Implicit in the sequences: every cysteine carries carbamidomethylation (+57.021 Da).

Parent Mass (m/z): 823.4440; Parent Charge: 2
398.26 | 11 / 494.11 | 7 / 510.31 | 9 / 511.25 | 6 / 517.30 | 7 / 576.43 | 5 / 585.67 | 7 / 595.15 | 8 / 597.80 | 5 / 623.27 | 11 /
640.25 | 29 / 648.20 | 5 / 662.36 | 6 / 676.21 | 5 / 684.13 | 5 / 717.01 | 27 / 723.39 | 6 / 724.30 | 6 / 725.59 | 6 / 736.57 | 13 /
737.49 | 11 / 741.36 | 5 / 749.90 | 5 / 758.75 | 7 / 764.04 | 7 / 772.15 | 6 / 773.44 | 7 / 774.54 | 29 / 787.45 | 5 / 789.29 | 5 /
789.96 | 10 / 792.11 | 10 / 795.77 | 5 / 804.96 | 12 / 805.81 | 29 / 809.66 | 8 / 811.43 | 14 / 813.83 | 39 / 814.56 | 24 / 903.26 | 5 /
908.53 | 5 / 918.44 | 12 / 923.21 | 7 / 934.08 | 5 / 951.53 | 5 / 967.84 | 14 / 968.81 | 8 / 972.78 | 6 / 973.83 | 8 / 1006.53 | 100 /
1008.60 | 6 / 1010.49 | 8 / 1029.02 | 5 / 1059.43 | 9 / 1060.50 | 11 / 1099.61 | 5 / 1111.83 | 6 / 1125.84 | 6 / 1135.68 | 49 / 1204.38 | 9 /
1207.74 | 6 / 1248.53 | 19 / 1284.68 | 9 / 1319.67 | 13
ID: NVIAIEPGEFTINTK (0.99)
Precursor error: +0.7 ppm; Explained intensity: 40%; From protein: Topoisomerase 1-associated factor 1 (TOF1, P53840); Location: 211-225; Taxon: Saccharomyces cerevisiae; Precursor neutral mass: 1644.873 Da; Order taken from the database: N1-V2, P7-E9, T11-I12, N13-K15
Identified fragments:
576.43 y5+
723.39 y6+
1006.53 y9+
1135.68 y10+
1248.53 y11+
1319.67 y12+
717.01 y13++
398.26 b4+
640.25 b6+
1284.68 b12+
623.27 b6-NH3+
814.56 prec-H2O++

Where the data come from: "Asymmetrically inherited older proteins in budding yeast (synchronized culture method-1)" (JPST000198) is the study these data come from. In terms of species, the sample is from Saccharomyces cerevisiae. Experimental condition: material: mother cells; treatment: alpha-factor synchronization; time: one cell cycle after G1 release; fraction: fraction 5. Cleavage enzyme: trypsin. Run on LTQ Orbitrap. Expect fragment mass errors of up to 0.5 m/z.